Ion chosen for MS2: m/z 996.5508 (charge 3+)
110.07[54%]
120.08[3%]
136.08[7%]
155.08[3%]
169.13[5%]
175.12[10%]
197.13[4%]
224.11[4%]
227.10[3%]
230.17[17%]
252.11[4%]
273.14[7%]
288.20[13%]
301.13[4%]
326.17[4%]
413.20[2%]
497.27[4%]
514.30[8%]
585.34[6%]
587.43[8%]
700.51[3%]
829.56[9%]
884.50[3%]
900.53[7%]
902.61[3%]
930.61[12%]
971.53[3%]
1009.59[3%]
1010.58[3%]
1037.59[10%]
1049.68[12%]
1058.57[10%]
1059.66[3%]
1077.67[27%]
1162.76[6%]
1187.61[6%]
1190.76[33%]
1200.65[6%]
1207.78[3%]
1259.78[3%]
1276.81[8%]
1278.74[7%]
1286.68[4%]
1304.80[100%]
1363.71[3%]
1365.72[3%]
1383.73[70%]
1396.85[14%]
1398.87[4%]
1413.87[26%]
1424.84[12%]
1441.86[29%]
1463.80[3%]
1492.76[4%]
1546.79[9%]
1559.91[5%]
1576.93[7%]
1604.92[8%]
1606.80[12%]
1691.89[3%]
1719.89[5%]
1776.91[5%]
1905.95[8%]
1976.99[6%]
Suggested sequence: [TMT6plex]-K[TMT6plex]IETFLNHYPVESSWIAPELR, 99%
Modifications: a TMT 6/10/11-plex tag on the N-terminus and a TMT 6/10/11-plex tag on K1
Theoretical neutral mass: 2986.6322 Da
Matched intensity: 83%
Bonds covered: 18 of 20
Protein: ATP-dependent RNA helicase DHX30 (DHX30, Q7L2E3)
Location: 357-377
Taxon: Homo sapiens
Peak identities:
- 175.12: y1
- 288.20: y2
- 514.30: y4
- 585.34: y5
- 884.50: y7
- 971.53: y8
- 1058.57: y9
- 1187.61: y10
- 1286.68: y11
- 1383.73: y12
- 1546.79: y13
- 587.43: b1
- 700.51: b2
- 829.56: b3
- 930.61: b4
- 1077.67: b5
- 1190.76: b6
- 1304.80: b7
- 1441.86: b8
- 1604.92: b9
- 497.27: y4-NH3
- 1365.72: y12-H2O
- 1059.66: b5-H2O
- 1424.84: b8-NH3
- 902.61: a4
- 1049.68: a5
- 1162.76: a6
- 1276.81: a7
- 1413.87: a8
- 1576.93: a9
- 169.13: internal PV-CO
- 197.13: internal PV
- 224.11: internal NH-CO
- 227.10: internal PE
- 252.11: internal NH
- 273.14: internal HY-CO
- 301.13: internal HY
- 326.17: internal PVE
- 413.20: internal PVES
- 110.07: immonium H
- 120.08: immonium F
- 136.08: immonium Y
- 230.17: tag ion

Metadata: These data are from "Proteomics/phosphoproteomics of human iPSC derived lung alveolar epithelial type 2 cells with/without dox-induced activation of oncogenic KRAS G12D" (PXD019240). Sample: Homo sapiens. The proteins had been digested by trypsin. The peptides were measured on Q Exactive HF-X. Where isotope peaks gave a fragment's charge, it was converted to its singly charged m/z.